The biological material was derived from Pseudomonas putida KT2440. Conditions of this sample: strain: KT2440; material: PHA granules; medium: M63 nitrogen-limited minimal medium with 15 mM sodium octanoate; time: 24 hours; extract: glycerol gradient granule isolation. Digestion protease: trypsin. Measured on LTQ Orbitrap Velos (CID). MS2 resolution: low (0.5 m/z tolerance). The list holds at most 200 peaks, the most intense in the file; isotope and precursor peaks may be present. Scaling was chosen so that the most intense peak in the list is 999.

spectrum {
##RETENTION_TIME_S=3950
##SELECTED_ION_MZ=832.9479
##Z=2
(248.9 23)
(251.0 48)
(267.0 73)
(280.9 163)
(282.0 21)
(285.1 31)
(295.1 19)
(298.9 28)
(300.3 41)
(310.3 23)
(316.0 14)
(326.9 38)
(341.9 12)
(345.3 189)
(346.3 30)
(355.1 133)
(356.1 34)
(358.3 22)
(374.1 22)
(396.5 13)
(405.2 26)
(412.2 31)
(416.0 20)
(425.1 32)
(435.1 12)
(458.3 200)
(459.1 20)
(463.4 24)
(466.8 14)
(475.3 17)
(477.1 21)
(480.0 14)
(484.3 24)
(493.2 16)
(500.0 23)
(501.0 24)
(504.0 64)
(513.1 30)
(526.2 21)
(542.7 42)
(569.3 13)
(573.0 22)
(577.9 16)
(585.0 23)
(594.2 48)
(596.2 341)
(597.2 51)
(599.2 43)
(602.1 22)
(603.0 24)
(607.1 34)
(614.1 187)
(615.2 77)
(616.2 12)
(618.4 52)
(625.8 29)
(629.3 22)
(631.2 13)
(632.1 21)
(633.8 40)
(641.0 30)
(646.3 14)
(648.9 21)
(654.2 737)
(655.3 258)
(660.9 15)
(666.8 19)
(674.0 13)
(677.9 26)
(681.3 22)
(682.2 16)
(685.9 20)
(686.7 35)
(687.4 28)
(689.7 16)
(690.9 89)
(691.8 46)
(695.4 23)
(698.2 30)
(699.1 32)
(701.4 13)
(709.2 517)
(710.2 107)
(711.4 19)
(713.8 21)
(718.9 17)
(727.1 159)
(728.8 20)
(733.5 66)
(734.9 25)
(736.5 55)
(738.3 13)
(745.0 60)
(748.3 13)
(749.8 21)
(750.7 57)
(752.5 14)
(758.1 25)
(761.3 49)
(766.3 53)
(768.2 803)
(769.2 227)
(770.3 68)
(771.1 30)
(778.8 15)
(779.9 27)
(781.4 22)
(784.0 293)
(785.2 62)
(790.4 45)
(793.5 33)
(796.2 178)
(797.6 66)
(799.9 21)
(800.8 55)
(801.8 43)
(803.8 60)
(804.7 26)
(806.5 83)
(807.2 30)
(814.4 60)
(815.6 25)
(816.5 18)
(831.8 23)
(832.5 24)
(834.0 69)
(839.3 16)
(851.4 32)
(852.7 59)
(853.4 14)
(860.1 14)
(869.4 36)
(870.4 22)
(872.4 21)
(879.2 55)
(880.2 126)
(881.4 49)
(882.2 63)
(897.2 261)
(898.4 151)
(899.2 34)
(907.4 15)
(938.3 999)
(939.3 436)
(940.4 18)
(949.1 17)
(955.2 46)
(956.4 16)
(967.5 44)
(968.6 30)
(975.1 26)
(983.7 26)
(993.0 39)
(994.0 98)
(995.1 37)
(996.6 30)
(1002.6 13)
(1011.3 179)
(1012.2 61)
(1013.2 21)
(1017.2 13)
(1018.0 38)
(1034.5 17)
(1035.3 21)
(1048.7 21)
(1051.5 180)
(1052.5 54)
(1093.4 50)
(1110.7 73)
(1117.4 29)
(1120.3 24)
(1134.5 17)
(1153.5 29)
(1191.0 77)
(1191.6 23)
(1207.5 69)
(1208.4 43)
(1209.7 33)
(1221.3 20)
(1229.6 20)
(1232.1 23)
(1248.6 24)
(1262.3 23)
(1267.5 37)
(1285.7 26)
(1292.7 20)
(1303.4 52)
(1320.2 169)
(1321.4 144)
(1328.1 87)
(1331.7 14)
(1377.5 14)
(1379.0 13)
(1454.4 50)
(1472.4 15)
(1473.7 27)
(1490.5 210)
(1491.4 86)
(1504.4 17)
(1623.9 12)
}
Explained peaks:
345.3  y(3)
458.3  y(4)
654.2  y(6)
768.2  y(7)
938.3  y(9)
1051.5  y(10)
614.1  b(6)
727.1  b(7)
784.0  b(8)
897.2  b(9)
1011.3  b(10)
1207.5  b(12)
1490.5  b(15)
1248.6  y(12)-18
596.2  b(6)-18
709.2  b(7)-18
879.2  b(9)-18
880.2  b(9)-17
994.0  b(10)-17
1303.4  b(13)-17
699.1  a(7)
459.1  y(4) isotope
615.2  b(6) isotope
655.3  y(6) isotope
769.2  y(7) isotope
785.2  b(8) isotope
939.3  y(9) isotope
995.1  b(10)-17 isotope
1012.2  b(10) isotope
1052.5  y(10) isotope
1208.4  b(12) isotope
1491.4  b(15) isotope
Call: [-17.0265]-QASENTLGLNPVIGIR, probability 99%
PTMs: cyclisation to pyroglutamate on the N-terminus
Precursor mass error: -4.9 ppm
Bonds covered: 8 of 15
Protein match: Poly(3-hydroxyalkanoate) polymerase 1 (phaA, Q88D25)
Location: 12-27
Order not shown by the fragments: Q1-T6, P11-V12, G14-I15